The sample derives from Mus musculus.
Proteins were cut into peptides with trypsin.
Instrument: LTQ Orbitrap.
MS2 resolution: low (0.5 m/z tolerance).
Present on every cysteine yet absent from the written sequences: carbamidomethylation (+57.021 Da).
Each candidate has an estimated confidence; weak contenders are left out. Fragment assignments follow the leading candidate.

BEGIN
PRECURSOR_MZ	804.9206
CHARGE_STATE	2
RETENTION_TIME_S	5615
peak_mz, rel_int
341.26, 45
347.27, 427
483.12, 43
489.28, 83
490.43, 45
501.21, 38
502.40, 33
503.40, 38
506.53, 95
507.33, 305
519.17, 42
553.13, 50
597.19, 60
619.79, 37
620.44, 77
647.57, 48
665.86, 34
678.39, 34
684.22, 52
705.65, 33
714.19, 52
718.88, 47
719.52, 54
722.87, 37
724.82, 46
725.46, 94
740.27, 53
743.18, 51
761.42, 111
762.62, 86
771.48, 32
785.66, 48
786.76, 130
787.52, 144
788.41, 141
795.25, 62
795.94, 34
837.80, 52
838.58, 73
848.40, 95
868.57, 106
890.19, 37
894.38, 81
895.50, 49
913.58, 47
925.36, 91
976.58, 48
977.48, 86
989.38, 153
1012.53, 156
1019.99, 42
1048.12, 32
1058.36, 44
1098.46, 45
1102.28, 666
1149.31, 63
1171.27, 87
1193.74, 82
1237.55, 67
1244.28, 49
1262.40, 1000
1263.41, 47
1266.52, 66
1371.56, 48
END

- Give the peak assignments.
  347.27 [y3 +PPK(+6.02)]; 507.33 [y4 +C]; 620.44 [y5 +L]; 719.52 [y6 +V]; 848.40 [y7 +E]; 977.48 [y8 +E]; 1237.55 [y10 +FL]; 519.17 [b4]; 761.42 [b6 +LE]; 890.19 [b7 +E]; 989.38 [b8 +V]; 1102.28 [b9 +L]; 1262.40 [b10 +C]; 501.21 [b4-H2O]; 743.18 [b6-H2O]; 489.28 [y4-H2O or y8++]; 795.94 [prec-H2O++]; 1263.41 [b10 13C]

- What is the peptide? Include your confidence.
  #1 IEEFLEEVLCPPK(+6.02) (0.99)